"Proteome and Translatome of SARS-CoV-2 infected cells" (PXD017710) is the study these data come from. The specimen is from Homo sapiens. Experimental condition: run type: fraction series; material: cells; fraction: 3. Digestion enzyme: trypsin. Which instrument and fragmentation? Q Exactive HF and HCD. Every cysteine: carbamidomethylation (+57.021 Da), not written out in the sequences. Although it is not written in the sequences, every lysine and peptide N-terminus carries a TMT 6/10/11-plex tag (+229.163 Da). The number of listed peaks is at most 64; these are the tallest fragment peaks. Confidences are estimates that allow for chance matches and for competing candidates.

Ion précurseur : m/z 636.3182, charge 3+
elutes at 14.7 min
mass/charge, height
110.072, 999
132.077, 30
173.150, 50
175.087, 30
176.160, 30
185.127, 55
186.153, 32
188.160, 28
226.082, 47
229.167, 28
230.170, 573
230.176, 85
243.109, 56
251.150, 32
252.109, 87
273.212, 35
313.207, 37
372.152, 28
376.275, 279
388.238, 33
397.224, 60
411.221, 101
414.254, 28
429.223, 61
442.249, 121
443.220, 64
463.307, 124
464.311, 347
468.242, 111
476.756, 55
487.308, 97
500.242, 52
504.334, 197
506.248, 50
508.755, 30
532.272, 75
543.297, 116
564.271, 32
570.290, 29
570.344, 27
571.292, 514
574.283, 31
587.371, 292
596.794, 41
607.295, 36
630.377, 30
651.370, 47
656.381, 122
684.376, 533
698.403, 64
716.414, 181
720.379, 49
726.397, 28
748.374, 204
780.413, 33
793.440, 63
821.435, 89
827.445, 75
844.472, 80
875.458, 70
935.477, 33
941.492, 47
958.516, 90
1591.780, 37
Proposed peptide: M[+15.9949]EELHNQEM[+15.9949]QK (very high)
Calculated mass: 1905.9330 Da | Share of listed intensity explained: 65% | Backbone bonds with an ion: 8 of 10 | Source protein: Splicing factor, proline- and glutamine-rich (SFPQ, P23246) | Order taken from the database: M1-E2, E3-L4
Peak labels:
376.28 → y(1) +K
504.33 → y(2) +Q
651.37 → y(3) +M[+15.9949]
780.41 → y(4) +E
506.25 → b(2) +M[+15.9949]E
748.37 → b(4) +EL
443.22 → b(5)++ +H
500.24 → b(6)++ +N
564.27 → b(7)++ +Q
487.31 → y(2)-NH3
587.37 → y(3)-CH4SO
716.41 → y(4)-CH4SO
844.47 → y(5)-CH4SO
958.52 → y(6)-CH4SO
442.25 → b(2)-CH4SO
571.29 → b(3)-CH4SO
684.38 → b(4)-CH4SO
821.44 → b(5)-CH4SO
935.48 → b(6)-CH4SO
607.30 → a(3)
720.38 → a(4)
372.15 → int. NQE
110.07 → H immonium
230.17 → intact tag